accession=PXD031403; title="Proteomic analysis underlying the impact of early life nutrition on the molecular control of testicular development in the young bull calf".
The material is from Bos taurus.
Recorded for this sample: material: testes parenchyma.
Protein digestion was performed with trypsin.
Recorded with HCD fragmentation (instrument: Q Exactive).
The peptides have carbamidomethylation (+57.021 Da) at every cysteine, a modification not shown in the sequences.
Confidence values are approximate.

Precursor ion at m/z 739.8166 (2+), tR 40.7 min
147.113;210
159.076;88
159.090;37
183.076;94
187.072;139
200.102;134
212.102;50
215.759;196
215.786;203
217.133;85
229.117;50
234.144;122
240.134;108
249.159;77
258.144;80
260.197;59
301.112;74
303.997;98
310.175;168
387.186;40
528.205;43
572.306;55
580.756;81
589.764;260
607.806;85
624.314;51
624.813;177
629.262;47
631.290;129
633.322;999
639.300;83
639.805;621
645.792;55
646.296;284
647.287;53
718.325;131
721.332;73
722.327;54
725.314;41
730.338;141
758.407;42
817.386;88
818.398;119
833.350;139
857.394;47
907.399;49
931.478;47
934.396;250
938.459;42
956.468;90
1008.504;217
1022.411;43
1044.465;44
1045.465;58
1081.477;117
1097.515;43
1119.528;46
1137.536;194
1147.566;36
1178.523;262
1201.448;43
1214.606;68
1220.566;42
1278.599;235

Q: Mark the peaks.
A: 147.113 is y1 +K, 631.290 is y5, 718.325 is y6 +S, 833.350 is y7 +D, 934.396 is y8 +T, 1081.477 is y9 +F, 1178.523 is y10 +P, 589.764 is y10++, 187.072 is b2 +GE, 301.112 is b3 +N, 258.144 is y2-H2O, 387.186 is y3-H2O, 580.756 is y10-H2O++, 528.205 is b5-NH3, 629.262 is b6-NH3, 159.076 is a2

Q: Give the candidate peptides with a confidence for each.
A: GENPFTDSPEEEK (99%)

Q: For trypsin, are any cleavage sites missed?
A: Missed sites: 0.

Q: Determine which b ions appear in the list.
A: b2 and b3.

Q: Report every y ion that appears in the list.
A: y1, y5, y6, y7, y8, y9 and y10.